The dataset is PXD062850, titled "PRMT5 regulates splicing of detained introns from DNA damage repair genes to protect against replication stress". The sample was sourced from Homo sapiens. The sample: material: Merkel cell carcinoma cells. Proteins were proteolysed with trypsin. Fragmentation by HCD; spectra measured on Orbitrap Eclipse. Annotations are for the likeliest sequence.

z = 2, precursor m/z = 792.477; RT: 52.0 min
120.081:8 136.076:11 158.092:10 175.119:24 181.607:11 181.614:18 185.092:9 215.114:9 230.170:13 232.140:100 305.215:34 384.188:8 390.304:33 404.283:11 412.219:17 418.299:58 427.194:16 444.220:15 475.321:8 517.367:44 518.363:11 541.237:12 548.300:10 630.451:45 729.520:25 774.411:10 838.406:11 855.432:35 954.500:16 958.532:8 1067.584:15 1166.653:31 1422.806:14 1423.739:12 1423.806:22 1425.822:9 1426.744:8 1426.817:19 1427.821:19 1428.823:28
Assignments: 175.119 (y1+); 232.140 (y2+); 444.220 (y4+); 855.432 (y8+); 954.500 (y9+); 1067.584 (y10+); 1166.653 (y11+); 418.299 (b1+); 517.367 (b2+); 630.451 (b3+); 729.520 (b4+); 158.092 (y1-NH3+); 215.114 (y2-NH3+); 427.194 (y4-NH3+); 541.237 (y5-NH3+); 838.406 (y8-NH3+); 390.304 (a1+); 185.092 (internal PS); 412.219 (internal PSLN); 305.215 (whole tag)
Best match: (+304.21)-IVIVPSLNPDGR 99%
Modifications: a TMTpro tag on the N-terminus
Calculated monoisotopic mass: 1582.9367 Da
Matched intensity: 68%
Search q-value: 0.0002
From protein: Carboxypeptidase D (CPD, O75976)
Protein positions: 1030-1041
Taxon: Homo sapiens
Observed mass: 1582.939 Da
Order not shown by the fragments: P5-N8, P9-D10